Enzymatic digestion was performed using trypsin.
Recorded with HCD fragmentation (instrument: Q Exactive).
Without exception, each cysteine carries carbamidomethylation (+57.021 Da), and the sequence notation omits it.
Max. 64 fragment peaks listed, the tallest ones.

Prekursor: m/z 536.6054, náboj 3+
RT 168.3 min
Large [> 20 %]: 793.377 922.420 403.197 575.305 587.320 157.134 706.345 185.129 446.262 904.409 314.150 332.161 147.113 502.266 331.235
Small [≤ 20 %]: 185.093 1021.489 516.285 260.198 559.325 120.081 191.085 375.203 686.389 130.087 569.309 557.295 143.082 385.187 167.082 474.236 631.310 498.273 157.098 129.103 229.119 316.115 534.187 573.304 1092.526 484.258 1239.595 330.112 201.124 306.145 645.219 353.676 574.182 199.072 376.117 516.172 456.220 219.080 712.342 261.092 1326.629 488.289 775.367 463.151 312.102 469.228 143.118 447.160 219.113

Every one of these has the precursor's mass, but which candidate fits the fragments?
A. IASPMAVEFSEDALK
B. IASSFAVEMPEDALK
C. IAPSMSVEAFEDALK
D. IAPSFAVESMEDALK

Candidate D: IAPSFAVESMEDALK. Matching the b and y ions to the spectrum gives 8 for A, 7 for B, 9 for C and 18 for D.

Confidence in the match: secure
Identified fragments: 120.08 is imm(F), 129.10 is y1-H2O, 130.09 is y1-NH3, 147.11 is y1, 157.10 is int(PS-CO), 157.13 is a2, 167.08 is int(PS-H2O), 185.09 is int(PS), 185.13 is b2, 191.09 is int(SM-CO), 201.12 is int(VE-CO), 219.08 is int(SM), 219.11 is int(FA), 229.12 is int(VE), 260.20 is y2, 261.09 is int(ME), 306.15 is int(SFA), 314.15 is int(PSF-H2O), 316.12 is int(EDA), 331.24 is y3, 332.16 is int(PSF), 353.68 is y6^2, 376.12 is int(MED), 403.20 is int(APSF), 446.26 is y4, 463.15 is int(SMED), 488.29 is a5, 498.27 is b5-H2O, 502.27 is int(PSFAV), 516.29 is b5, 557.30 is y5-H2O, 559.33 is a6, 569.31 is b6-H2O, 575.31 is y5, 587.32 is b6, 631.31 is int(PSFAVE), 686.39 is b7, 706.35 is y6, 712.34 is y13^2, 775.37 is y7-H2O, 793.38 is y7, 904.41 is y8-H2O, 922.42 is y8, 1021.49 is y9, 1092.53 is y10, 1239.60 is y11, 1326.63 is y12